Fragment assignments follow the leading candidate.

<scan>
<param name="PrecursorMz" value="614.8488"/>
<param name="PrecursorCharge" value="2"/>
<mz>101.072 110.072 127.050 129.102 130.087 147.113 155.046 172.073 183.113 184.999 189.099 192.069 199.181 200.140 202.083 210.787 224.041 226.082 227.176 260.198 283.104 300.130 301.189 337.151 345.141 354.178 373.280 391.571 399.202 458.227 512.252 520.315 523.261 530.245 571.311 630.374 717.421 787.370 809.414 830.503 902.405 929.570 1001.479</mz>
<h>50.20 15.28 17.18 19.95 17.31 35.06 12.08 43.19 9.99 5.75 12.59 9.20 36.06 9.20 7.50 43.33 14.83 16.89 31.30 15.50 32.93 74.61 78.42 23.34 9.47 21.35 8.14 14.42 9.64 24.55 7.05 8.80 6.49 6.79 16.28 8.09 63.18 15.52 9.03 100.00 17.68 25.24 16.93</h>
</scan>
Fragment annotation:
- 147.11: y1
- 260.20: y2
- 373.28: y3
- 630.37: y5
- 717.42: y6
- 830.50: y7
- 929.57: y8
- 172.07: b2
- 300.13: b3
- 399.20: b4
- 129.10: y1-H2O
- 130.09: y1-NH3
- 520.32: y9-H2O++
- 155.05: b2-NH3
- 283.10: b3-NH3
- 199.18: IL-CO internal
- 227.18: IL internal
- 345.14: SEQ internal
- 458.23: LSEQ internal
- 101.07: imm(Q)
Rank 1: GNQVLSEQILK (99%)
Formula: C53H93N15O18 | Calculated monoisotopic mass: 1227.6823 Da | Mass error: +0.6 ppm | Explained intensity: 61% | Backbone bonds with an ion: 8 of 10 | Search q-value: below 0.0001 | From protein: DNA polymerase III subunit alpha (dnaE, O34623) | Position in protein: 169-179 | Measured neutral mass: 1227.683 Da | Residues the ladder does not order: G1-N2, E7-Q8

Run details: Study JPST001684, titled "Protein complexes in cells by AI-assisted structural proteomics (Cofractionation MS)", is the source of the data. The sample material stems from Bacillus subtilis subsp. subtilis str. 168. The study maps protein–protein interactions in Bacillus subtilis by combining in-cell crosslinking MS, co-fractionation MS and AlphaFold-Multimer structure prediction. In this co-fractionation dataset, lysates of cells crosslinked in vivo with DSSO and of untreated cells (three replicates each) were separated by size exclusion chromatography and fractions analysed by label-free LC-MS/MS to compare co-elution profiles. Sample conditions: strain: 168. Digestion enzyme: trypsin. Data were collected on Q Exactive.